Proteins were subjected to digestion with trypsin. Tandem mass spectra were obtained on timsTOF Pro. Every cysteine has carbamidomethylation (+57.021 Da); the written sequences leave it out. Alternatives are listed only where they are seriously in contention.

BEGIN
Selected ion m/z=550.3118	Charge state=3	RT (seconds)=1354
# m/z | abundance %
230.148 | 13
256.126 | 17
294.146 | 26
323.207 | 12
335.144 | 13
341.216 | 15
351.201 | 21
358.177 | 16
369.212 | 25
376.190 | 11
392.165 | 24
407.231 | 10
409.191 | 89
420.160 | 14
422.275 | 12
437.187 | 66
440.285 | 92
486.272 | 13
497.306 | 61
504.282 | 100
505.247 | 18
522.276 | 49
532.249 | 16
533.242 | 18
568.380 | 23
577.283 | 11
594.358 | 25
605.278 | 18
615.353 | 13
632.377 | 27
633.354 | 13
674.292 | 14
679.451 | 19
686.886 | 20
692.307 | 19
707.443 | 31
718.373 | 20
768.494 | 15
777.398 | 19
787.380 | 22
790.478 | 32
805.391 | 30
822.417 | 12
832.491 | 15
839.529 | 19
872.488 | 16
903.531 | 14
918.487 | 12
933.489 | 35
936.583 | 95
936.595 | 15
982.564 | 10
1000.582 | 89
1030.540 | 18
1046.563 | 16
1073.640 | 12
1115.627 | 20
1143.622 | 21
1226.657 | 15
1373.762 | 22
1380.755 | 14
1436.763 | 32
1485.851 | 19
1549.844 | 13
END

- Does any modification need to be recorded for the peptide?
  Yes, modified as follows: oxidation on M15.

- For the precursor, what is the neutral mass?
  1647.914 Da, which is the difference m/z − 1.00728 multiplied by 3.

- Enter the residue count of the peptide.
  16 residues long.

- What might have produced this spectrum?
  - VLGNAGHPASLKPIM(ox)K, very strong

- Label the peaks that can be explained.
  - y2, 294.146
- y3, 407.231
- y4, 504.282
- y5, 632.377
- y7, 832.491
- y8, 903.531
- y9, 1000.582
- y12++, 633.354
- y14, 1436.763
- y15, 1549.844
- y2-CH4SO, 230.148
- y4-CH4SO, 440.285
- y4-H2O, 486.272
- y5-CH4SO, 568.380
- y5-NH3, 615.353
- y7-CH4SO, 768.494
- y8-CH4SO, 839.529
- y9-CH4SO, 936.583
- y9-H2O, 982.564
- y10-CH4SO, 1073.640
- y15-CH4SO, 1485.851
- internal PAS, 256.126
- internal PIM(ox), 358.177
- internal PASL, 369.212
- internal PASLK, 497.306
- internal PASLKP, 594.358

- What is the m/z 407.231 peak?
  m/z 407.231 is identified as y3, representing the last 3 residues (IMK), charge 1+.

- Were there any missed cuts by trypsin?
  Count: 0.

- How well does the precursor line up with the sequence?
  Against the calculated m/z of 550.3116, the error is +0.3 ppm.

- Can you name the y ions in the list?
  y2, y3, y4, y5, y7, y8, y9, y12, y14 and y15.